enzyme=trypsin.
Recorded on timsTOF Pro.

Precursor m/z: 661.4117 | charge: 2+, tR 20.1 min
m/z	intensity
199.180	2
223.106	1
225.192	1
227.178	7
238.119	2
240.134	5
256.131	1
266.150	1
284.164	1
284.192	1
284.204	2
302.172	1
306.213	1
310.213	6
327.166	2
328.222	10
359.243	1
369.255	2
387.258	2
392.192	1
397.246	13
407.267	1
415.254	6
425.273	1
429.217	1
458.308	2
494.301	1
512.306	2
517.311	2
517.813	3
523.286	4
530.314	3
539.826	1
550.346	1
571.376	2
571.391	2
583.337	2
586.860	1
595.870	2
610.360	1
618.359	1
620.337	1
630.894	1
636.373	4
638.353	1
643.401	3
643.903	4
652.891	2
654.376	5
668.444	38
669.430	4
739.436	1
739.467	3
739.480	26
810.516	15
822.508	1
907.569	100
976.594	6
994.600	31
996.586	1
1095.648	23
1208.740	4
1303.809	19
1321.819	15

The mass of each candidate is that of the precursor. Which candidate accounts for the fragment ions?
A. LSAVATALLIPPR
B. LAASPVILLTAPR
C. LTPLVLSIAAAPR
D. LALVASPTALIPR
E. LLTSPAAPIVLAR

Answer: E
Matching the b and y ions to the spectrum gives 1 for A, 1 for B, 2 for C, 1 for D and 15 for E.

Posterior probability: 99%
Labelled peaks: y9 907.569; y6 668.444; y10 994.600; y7 739.480; y11 1095.648; y8 810.516; precursor 1321.819; b4-H2O 397.246; b3 328.222; b2 227.178; b4 415.254; b3-H2O 310.213; y10-H2O 976.594; b7 654.376; int PAA 240.134; b7-H2O 636.373; y12 1208.740; y5 571.391; b6 583.337; b5 512.306; y12-H2O 2+ 595.870; a2 199.180; y4 458.308; int SPAA 327.166; a4 387.258; b5-H2O 494.301; int LTS 302.172